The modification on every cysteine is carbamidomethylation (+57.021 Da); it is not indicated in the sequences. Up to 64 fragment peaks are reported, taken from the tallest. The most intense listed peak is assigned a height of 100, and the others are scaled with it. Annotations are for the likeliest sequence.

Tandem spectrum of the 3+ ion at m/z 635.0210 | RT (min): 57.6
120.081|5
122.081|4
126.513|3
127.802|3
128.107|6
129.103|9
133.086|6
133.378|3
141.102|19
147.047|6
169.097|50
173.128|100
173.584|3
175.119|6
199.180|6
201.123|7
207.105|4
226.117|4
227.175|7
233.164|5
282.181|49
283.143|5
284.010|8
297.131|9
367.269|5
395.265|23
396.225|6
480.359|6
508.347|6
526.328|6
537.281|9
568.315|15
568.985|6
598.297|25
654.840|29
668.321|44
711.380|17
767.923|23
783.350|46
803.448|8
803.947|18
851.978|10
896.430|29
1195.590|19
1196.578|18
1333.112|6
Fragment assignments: 141.102 int PA-CO; 169.097 int PA; 173.128 a2; 175.119 y1; 199.180 int LL-CO; 201.123 b2; 227.175 int LL; 282.181 int IPA; 395.265 int IPAL; 508.347 int PALLL; 537.281 y4; 568.315 y15+++; 598.297 y10++; 654.840 y11++; 668.321 y5; 711.380 y12++; 767.923 y13++; 783.350 y6; 803.448 y14++; 851.978 y15++; 896.430 y7; 1195.590 y10
Peptide: SIPALLLGNKLDMAQYR (99%)
PTMs: none | Calculated mass: 1902.0397 Da | Error: +0.8 ppm | Share of listed intensity explained: 78% | Bonds covered: 11 of 16 | Protein match: Ras-like protein family member 12 (RASL12, Q9NYN1) | Protein's organism: Homo sapiens | Precursor neutral mass: 1902.041 Da | Residues whose order the peaks leave open: S1-I2, G8-K10, A14-Y16

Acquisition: Origin (species): Homo sapiens. Digest: trypsin. The experiment used HCD for fragmentation.